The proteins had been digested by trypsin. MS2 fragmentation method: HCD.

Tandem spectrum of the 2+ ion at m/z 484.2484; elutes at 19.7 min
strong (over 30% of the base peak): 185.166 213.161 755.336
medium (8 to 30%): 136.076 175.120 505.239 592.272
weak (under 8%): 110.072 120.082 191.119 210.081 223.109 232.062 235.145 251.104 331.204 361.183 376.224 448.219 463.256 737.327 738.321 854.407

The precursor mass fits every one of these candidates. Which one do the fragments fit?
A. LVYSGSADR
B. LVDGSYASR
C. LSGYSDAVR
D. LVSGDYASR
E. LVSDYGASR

Answer: A (LVYSGSADR). In terms of matched b and y ions, the counts are 10 for A, 4 for B, 2 for C, 4 for D and 4 for E.

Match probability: 99%
Ions assigned: 175.12 [y1] | 361.18 [y3] | 448.22 [y4] | 505.24 [y5] | 592.27 [y6] | 755.34 [y7] | 854.41 [y8] | 213.16 [b2] | 376.22 [b3] | 463.26 [b4] | 737.33 [y7-H2O] | 185.17 [a2] | 223.11 [YS-CO internal] | 251.10 [YS internal] | 136.08 [immonium Y]